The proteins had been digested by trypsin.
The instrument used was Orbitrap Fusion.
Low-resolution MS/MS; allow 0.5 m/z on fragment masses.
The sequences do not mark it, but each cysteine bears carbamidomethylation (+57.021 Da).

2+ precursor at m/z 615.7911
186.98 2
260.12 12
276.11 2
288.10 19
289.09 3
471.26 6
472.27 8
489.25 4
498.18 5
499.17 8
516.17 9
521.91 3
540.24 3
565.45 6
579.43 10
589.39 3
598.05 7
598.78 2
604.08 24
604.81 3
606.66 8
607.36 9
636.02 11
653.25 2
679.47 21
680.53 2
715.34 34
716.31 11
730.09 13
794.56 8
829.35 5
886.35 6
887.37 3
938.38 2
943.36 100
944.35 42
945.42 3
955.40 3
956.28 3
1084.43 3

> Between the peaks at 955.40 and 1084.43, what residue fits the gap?
The residue mass of glutamate (E) is 129.04, which matches the gap of 129.03.

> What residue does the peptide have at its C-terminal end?
Lysine, K.

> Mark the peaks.
260.12 a2, 276.11 y2, 288.10 b2, 471.26 y4-H2O, 472.27 y9++ or y4-NH3, 489.25 y4, 498.18 b5-H2O, 499.17 b5-NH3, 516.17 b5, 565.45 y10++, 606.66 parent-H2O++, 715.34 y6, 716.31 y6 M+1, 829.35 y7, 886.35 y8, 887.37 y8 M+1, 938.38 b9-NH3, 943.36 y9, 944.35 y9 M+1, 955.40 b9, 1084.43 b10

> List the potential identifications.
TWGGNPENVEK (firm, 99%)

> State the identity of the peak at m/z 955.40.
Peak m/z 955.40 -> b9: the first 9 residues (TWGGNPENV), charge 1+.

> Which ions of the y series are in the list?
y2, y4, y6, y7, y8, y9 and y10.

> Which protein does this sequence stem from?
Fructose-bisphosphate aldolase (KP509_28G025400, A0A8T2RD15), residues 340 to 350.